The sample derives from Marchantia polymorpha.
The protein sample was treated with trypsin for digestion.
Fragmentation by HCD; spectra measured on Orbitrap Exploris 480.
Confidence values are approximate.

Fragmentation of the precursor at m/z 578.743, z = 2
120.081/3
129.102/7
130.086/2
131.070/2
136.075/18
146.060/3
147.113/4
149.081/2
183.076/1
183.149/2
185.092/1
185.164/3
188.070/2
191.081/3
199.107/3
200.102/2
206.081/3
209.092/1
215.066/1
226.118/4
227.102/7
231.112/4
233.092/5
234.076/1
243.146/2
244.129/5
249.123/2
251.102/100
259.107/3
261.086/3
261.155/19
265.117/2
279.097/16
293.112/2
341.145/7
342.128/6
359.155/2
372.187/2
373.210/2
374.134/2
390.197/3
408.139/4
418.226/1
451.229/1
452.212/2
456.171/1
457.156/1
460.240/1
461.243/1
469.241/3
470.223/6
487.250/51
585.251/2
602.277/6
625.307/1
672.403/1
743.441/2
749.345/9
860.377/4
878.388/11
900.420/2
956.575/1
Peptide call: DYEFDPENK (prob. 0.99)
Formula: C51H69N11O20 | Calculated monoisotopic mass: 1155.4720 Da | Backbone bonds with an ion: 7 of 8 | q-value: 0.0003 | Precursor neutral mass: 1155.471 Da | Order taken from the database: D1-Y2
Peak labels:
147.113  y1
261.155  y2
390.197  y3
487.250  y4
244.129  y4^2
602.277  y5
749.345  y6
878.388  y7
279.097  b2
408.139  b3
129.102  y1-18
130.086  y1-17
243.146  y2-18
372.187  y3-18
469.241  y4-18
470.223  y4-17
585.251  y5-17
860.377  y7-18
261.086  b2-18
251.102  a2
199.107  int. PE-28
209.092  int. PE-18
227.102  int. PE
265.117  int. YE-28
293.112  int. YE
341.145  int. PEN
342.128  int. DPE
456.171  int. DPEN
120.081  imm F
136.075  imm Y